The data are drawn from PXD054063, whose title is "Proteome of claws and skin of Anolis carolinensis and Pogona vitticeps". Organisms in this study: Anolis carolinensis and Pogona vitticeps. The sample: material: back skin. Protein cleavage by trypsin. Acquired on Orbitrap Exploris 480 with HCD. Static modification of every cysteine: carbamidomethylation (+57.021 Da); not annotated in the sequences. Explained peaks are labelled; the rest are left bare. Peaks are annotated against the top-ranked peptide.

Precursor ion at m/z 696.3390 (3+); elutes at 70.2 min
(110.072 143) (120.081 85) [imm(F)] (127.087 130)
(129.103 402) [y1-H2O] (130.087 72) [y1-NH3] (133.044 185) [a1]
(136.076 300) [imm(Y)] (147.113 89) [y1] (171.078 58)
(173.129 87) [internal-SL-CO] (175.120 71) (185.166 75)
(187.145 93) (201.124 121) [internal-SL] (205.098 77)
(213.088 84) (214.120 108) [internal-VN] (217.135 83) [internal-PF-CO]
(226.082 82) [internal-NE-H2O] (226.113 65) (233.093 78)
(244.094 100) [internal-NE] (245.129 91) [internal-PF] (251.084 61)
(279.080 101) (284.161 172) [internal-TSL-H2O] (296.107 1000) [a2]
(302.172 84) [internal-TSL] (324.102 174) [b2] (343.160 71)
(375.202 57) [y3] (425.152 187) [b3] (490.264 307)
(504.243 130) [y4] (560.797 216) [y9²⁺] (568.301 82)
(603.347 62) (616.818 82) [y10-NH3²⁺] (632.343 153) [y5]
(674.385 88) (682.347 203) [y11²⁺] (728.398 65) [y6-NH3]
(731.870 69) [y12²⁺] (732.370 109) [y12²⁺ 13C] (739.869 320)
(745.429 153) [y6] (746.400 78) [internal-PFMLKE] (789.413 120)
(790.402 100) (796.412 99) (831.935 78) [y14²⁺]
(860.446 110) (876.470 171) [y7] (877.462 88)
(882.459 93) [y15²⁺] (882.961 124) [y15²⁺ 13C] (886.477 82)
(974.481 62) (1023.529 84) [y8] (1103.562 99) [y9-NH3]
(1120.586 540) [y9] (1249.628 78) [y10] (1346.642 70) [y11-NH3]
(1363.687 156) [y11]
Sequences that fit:
1. CYTSLVNEPFMLKENNK [0.99]
PTMs: only the fixed ones
Formula: C91H143N23O29S2
Explained intensity: 70%
Bonds covered: 13 of 16
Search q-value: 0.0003
Neutral mass: 2085.995 Da
Order not fixed by the main ion series: C1-Y2, S4-L5